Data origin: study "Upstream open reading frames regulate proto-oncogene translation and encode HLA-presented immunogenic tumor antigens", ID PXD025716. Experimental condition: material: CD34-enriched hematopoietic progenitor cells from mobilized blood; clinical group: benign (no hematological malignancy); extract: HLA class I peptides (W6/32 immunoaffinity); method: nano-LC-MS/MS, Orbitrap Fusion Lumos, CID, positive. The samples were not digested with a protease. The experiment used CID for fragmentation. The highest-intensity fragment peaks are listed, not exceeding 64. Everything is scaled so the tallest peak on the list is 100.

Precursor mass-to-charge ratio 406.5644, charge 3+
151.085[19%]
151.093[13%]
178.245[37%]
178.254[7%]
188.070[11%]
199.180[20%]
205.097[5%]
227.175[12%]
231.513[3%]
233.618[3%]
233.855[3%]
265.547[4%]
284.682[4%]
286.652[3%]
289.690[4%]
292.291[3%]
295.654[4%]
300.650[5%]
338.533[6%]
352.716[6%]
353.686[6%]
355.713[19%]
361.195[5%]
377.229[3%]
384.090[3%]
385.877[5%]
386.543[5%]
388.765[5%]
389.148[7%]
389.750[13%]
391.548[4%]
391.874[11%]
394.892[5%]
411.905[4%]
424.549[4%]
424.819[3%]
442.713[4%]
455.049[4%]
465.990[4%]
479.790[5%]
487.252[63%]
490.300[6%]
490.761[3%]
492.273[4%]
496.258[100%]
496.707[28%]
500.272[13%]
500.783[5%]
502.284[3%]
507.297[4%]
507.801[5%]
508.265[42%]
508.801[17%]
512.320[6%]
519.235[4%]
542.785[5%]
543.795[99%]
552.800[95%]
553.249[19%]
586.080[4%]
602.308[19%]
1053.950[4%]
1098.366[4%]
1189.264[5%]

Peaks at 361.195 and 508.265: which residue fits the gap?
The gap amounts to 147.070; the matching residue is phenylalanine (F) at residue mass 147.068.

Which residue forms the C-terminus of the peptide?
W, that is, tryptophan.

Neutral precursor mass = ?
1216.671 Da, the result of (m/z minus 1.00728) times 3.

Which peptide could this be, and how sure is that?
ILREPTFRW
How sure: 99%

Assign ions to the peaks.
496.258  y7^2
543.795  y8-H2O^2
552.800  y8^2
487.252  y7-H2O^2
508.265  y3
199.180  a2
355.713  b6^2
227.175  b2
353.686  y5^2
512.320  b4
205.097  y1
507.801  b8^2 iso1
361.195  y2
507.297  b8^2

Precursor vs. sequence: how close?
m/z (calc) = 406.5645; error = -0.3 ppm.